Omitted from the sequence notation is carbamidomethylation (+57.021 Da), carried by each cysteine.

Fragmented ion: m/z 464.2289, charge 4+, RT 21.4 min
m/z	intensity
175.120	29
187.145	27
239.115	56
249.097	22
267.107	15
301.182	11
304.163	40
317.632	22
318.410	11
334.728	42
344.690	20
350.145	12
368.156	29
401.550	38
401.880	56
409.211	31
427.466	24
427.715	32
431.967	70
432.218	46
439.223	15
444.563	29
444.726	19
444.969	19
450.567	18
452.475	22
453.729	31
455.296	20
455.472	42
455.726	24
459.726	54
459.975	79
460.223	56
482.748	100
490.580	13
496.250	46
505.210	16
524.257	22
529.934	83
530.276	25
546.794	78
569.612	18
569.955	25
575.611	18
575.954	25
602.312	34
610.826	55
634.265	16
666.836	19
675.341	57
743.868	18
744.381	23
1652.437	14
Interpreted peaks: {"y1": 175.12, "a2": 239.12, "b2-H2O": 249.10, "b2": 267.11, "y2": 304.16, "b5 2+": 317.63, "y5 2+": 344.69, "b3-H2O": 350.15, "b3": 368.16, "y6 2+": 409.21, "y13 4+": 431.97, "y13 4+ iso1": 432.22, "y10 3+": 450.57, "parent-H2O 4+": 459.73, "parent-NH3 4+": 459.98, "parent-NH3 4+ iso1": 460.22, "y7 2+": 482.75, "y11 3+": 496.25, "b4": 505.21, "y12 3+": 529.93, "y8 2+": 546.79, "y13 3+": 575.61, "y9-NH3 2+": 602.31, "y9 2+": 610.83, "b5": 634.27, "y10-NH3 2+": 666.84, "y10 2+": 675.34, "y11 2+": 743.87}
Call: (ac)-SHTHEQKFERVEER
Conf.: 99%
Modified residues: acetylation on the N-terminus
Elemental formula: C78H120N26O27
Theoretical neutral mass: 1852.8816 Da
Error: +2.6 ppm
Matched intensity: 64%
Backbone bonds with an ion: 11 of 13
Precursor neutral mass: 1852.886 Da
Order taken from the database: R10-E12

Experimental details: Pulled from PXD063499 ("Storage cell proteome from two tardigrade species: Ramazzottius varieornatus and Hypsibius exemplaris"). The study's record names Ramazzottius varieornatus and Hypsibius exemplaris. Two tardigrade species with different desiccation tolerance were compared by proteomics of their isolated storage cells, aiming to identify protein differences that could explain the tolerance disparity. Storage cells were isolated from starved adult animals of each species. Conditions of this sample: material: storage cells; treatment: starved 48 h. The proteins had been digested by trypsin. The instrument in this experiment was Orbitrap Exploris 480; ions were fragmented by HCD.